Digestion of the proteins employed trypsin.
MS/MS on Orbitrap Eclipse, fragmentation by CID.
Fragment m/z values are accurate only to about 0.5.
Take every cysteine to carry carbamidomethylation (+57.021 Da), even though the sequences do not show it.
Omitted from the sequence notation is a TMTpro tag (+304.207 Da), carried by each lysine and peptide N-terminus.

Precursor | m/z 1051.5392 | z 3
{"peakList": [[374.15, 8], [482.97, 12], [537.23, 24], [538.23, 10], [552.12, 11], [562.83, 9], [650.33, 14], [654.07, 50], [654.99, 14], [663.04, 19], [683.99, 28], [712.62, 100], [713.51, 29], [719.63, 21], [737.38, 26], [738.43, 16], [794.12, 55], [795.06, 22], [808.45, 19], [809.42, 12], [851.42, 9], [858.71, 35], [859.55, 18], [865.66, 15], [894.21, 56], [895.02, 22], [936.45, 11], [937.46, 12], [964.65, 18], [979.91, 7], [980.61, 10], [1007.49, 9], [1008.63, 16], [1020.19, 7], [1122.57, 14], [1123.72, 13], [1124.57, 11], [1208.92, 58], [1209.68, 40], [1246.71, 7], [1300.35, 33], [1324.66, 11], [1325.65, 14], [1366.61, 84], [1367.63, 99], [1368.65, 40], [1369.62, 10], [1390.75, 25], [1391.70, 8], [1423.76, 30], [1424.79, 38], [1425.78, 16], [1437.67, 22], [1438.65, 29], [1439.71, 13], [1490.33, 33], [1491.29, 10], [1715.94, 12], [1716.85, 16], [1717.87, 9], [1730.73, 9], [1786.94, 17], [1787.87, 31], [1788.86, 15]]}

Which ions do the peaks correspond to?
712.62	b10²⁺
1366.61	y12
1208.92	b19²⁺
894.21	b13²⁺
794.12	b11²⁺
858.71	b12²⁺
1423.76	b10
683.99	y12²⁺
737.38	y6
537.23	y4
1437.67	y13
719.63	y13²⁺
808.45	y7
663.04	b9²⁺
964.65	b6
1786.94	b13
1716.85	b12 isotope
865.66	y15²⁺
650.33	y5
1122.57	y10
1715.94	b12
482.97	b6²⁺
809.42	y7 isotope
936.45	y8
1324.66	b9
538.23	y4 isotope
851.42	b5
1007.49	y9
562.83	b7²⁺
374.15	y3

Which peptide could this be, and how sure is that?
{"YVNLGLCSLVYEAPFDAQASLYQAR": 0.99}

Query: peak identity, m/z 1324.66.
That peak, m/z 1324.66, is b9: the first 9 residues (YVNLGLCSL), charge 1+.

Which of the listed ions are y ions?
y3, y4, y5, y6, y7, y8, y9, y10, y12, y13 and y15.

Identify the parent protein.
Mitochondrial import inner membrane translocase subunit Tim29 (TIMM29, Q9BSF4), residues 124 to 148.

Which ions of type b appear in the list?
b5, b6, b7, b9, b10, b11, b12, b13 and b19.